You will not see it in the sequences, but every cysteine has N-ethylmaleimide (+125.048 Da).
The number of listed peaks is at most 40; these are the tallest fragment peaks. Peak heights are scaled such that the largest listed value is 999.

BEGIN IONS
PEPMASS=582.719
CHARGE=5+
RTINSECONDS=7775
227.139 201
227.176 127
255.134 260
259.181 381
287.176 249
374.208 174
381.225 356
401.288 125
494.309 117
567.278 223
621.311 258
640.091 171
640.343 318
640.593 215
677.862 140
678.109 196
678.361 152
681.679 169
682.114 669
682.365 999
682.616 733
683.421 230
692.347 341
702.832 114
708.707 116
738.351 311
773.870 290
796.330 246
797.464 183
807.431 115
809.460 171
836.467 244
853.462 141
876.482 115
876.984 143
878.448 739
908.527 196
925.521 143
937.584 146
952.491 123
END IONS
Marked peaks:
- 401.288: y3
- 683.421: y6
- 797.464: y7
- 807.431: y21(3+)
- 876.482: y15(2+)
- 876.984: y15(2+) iso1
- 925.521: y8
First choice: ALPAHGDLVFHNFITTIHQNPGQLLR
ID confidence: about even
Alternatives: none
Measured neutral mass: 2908.559 Da

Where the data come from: Sample source (organism): Drosophila melanogaster. Proteolysis: trypsin. Measured on Q Exactive Plus (HCD).